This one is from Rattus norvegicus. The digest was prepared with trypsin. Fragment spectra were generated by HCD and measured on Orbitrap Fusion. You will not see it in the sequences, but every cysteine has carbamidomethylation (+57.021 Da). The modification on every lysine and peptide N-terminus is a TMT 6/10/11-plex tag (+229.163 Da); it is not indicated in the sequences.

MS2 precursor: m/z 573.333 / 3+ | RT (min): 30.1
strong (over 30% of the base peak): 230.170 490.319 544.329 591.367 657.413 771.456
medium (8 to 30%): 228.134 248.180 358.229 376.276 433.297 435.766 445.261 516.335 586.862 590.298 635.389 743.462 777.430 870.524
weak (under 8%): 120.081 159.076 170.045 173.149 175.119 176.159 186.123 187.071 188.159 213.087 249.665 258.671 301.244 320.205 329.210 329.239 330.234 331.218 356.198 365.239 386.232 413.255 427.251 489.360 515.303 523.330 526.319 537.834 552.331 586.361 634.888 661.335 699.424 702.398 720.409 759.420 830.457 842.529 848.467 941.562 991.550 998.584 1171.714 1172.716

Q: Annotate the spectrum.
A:
mz,ion
376.276,y1 +K
433.297,y2 +G
490.319,y3 +G
591.367,y4 +T
720.409,y5 +E
777.430,y6 +G
848.467,y7 +A
358.229,b1 +Q
445.261,b2 +S
544.329,b3 +V
657.413,b4 +L
771.456,b5 +N
870.524,b6 +V
941.562,b7 +A
998.584,b8 +G
702.398,y5-18
759.420,y6-18
830.457,y7-18
427.251,b2-18
526.319,b3-18
330.234,a1
516.335,a3
743.462,a5
842.529,a6
159.076,internal TG
187.071,internal GE
228.134,internal LN
230.170,tag ion

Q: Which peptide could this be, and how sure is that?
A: QSVLNVAGETGGK - 99%